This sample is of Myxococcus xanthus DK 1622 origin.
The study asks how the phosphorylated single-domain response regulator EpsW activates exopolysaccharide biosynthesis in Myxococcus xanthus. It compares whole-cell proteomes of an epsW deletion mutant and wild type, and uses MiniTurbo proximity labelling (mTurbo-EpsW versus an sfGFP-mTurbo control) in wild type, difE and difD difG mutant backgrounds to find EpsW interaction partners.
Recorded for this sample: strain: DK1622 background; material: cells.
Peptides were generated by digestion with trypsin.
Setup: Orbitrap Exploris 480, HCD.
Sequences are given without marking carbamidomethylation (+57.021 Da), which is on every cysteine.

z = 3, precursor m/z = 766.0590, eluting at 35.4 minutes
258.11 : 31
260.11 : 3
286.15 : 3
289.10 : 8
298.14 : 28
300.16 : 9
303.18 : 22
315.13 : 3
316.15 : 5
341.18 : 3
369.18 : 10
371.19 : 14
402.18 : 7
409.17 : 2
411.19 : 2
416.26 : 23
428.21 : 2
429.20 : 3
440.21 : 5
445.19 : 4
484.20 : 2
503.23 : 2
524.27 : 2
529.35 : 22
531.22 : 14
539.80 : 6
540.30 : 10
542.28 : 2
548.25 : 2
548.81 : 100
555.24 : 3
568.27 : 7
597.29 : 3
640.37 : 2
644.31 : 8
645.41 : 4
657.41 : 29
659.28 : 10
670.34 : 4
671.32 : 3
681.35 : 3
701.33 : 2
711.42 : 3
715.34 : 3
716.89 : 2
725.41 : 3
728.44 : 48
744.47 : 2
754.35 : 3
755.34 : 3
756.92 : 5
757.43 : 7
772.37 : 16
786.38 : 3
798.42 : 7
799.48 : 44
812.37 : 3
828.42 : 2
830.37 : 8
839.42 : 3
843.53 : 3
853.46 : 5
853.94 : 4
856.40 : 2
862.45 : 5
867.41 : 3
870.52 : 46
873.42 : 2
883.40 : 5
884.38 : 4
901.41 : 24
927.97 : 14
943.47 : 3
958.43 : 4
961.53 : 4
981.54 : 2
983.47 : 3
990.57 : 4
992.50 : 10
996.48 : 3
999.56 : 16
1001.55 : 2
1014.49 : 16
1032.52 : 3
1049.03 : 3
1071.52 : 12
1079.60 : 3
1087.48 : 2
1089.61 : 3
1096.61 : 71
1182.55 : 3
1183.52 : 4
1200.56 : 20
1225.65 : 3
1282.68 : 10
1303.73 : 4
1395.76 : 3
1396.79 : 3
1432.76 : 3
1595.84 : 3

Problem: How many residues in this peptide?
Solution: It has 21 residues.

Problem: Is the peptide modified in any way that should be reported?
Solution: No, there is none to report.

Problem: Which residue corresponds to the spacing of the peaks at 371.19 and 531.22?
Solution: The gap amounts to 160.03; the matching residue is cysteine (C) with carbamidomethylation at residue mass 160.03.

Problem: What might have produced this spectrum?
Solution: DAALCQLELGEPEAAAQLLQR
Confidence in the match: very strong

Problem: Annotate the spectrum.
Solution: 258.11 = b3, 286.15 = y2-NH3, 289.10 = int. CQ, 298.14 = int. PEA, 300.16 = int. ELG, 303.18 = y2, 369.18 = int. PEAA, 371.19 = b4, 402.18 = int. LCQ, 416.26 = y3, 429.20 = int. ELGE, 440.21 = int. PEAAA, 503.23 = a5, 529.35 = y4, 531.22 = b5, 539.80 = y10-H2O++, 540.30 = y10-NH3++, 548.81 = y10++, 568.27 = int. PEAAAQ, 657.41 = y5, 659.28 = b6, 711.42 = y6-NH3, 728.44 = y6, 754.35 = b7-H2O, 755.34 = b7-NH3, 772.37 = b7, 799.48 = y7, 870.52 = y8, 883.40 = b8-H2O, 884.38 = b8-NH3, 901.41 = b8, 996.48 = b9-H2O, 999.56 = y9, 1014.49 = b9, 1071.52 = b10, 1096.61 = y10, 1182.55 = b11-H2O, 1183.52 = b11-NH3, 1200.56 = b11, 1225.65 = y11, 1282.68 = y12, 1395.76 = y13
Likely co-fragmented peptide: SDLEMQYETLQEELMALKK [z=3] - 316.15 = b3, 445.19 = b4, 1303.73 = y11, 1432.76 = y12, 1595.84 = y13